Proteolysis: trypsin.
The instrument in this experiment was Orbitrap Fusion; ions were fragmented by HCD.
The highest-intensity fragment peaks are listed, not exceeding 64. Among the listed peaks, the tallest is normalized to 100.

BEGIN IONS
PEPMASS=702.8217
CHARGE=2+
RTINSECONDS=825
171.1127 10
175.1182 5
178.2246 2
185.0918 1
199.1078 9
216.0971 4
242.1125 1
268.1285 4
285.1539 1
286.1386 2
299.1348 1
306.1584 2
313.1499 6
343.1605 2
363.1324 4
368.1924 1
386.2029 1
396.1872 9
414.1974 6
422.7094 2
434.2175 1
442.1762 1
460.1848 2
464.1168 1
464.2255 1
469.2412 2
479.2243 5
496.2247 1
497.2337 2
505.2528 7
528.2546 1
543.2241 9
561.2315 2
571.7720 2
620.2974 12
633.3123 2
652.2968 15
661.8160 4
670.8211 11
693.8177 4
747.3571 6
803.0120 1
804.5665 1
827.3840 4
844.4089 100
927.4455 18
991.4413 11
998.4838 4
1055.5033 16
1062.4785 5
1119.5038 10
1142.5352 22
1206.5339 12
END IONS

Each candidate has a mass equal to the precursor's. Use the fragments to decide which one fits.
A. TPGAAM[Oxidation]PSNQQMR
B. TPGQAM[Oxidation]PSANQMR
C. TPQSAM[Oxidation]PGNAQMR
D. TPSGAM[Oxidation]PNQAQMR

(D)

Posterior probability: 99%
Peak annotations: 171.1127 (a2) | 175.1182 (y1) | 185.0918 (internal PS) | 199.1078 (b2) | 216.0971 (internal SGA) | 242.1125 (internal PSG) | 268.1285 (b3-H2O) | 286.1386 (b3) | 306.1584 (y2) | 313.1499 (internal PSGA) | 343.1605 (b4) | 363.1324 (internal SGAM[Oxidation]) | 386.2029 (a5) | 396.1872 (b5-H2O) | 414.1974 (b5) | 422.7094 (y7++) | 434.2175 (y3) | 460.1848 (internal PSGAM[Oxidation]) | 464.2255 (y8-CH4SO++) | 496.2247 (y8++) | 497.2337 (b6-CH4SO) | 505.2528 (y4) | 543.2241 (b6-H2O) | 561.2315 (b6) | 620.2974 (y12-CH4SO++) | 633.3123 (y5) | 652.2968 (y12++) | 670.8211 (precursor-CH4SO++) | 693.8177 (precursor-H2O++) | 747.3571 (y6) | 827.3840 (y7-NH3) | 844.4089 (y7) | 927.4455 (y8-CH4SO) | 991.4413 (y8) | 998.4838 (y9-CH4SO) | 1055.5033 (y10-CH4SO) | 1062.4785 (y9) | 1119.5038 (y10) | 1142.5352 (y11-CH4SO) | 1206.5339 (y11)